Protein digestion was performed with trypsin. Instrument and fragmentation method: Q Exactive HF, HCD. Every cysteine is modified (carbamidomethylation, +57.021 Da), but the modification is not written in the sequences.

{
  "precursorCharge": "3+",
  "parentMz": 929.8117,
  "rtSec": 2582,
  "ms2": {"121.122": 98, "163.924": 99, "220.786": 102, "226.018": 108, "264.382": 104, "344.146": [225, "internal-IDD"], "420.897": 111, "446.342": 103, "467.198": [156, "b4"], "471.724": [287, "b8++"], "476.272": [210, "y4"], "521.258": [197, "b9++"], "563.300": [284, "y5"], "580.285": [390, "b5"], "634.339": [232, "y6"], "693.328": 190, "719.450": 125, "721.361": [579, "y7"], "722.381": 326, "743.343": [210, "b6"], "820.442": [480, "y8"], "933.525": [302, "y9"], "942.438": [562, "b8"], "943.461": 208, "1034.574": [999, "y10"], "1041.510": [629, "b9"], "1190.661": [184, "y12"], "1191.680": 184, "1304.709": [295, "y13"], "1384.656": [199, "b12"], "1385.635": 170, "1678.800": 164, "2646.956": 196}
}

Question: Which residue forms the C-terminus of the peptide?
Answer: Residue: lysine (K).

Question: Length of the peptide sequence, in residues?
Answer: 26 residues in total.

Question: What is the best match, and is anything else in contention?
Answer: SNQHIYAQVIDDVNGVTLVSASTLDK (near certain)

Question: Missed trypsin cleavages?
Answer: None.

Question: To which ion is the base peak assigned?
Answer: At m/z 1034.574: y10, corresponding to the last 10 residues (TLVSASTLDK), charge 1+.